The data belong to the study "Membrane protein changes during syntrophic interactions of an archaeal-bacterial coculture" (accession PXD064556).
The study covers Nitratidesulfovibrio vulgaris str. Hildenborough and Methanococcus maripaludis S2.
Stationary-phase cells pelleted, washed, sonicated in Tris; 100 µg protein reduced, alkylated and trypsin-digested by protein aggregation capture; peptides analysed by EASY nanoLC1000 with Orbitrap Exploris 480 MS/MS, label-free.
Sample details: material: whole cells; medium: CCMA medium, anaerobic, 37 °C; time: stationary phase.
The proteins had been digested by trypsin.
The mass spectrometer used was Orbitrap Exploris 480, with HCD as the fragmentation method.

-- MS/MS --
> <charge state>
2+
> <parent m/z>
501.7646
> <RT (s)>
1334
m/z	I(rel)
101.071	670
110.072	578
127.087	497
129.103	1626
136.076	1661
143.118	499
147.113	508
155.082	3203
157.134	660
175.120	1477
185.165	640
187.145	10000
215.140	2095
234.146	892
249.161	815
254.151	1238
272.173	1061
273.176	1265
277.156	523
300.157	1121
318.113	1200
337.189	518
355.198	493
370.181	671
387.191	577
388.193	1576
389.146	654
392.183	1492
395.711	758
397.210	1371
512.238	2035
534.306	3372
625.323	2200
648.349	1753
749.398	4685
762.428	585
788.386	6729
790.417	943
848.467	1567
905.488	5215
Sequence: TLYIDYSK 99%
Calculated monoisotopic mass: 1001.5070 Da
Error: +7.7 ppm
Matched intensity: 44%
Cleavages seen: 6 of 7
Source protein: Iron-sulfur cluster-binding protein (DVU_1614, Q72BM1)
Residues: 10-17
Taxon: Nitratidesulfovibrio vulgaris
Observed mass: 1001.515 Da
Peak identities: y1-H2O = 129.103, immonium Y = 136.076, y1 = 147.113, a2 = 187.145, b2 = 215.140, y2 = 234.146, YID internal = 392.183, y3 = 397.210, y4 = 512.238, y5 = 625.323, y6 = 788.386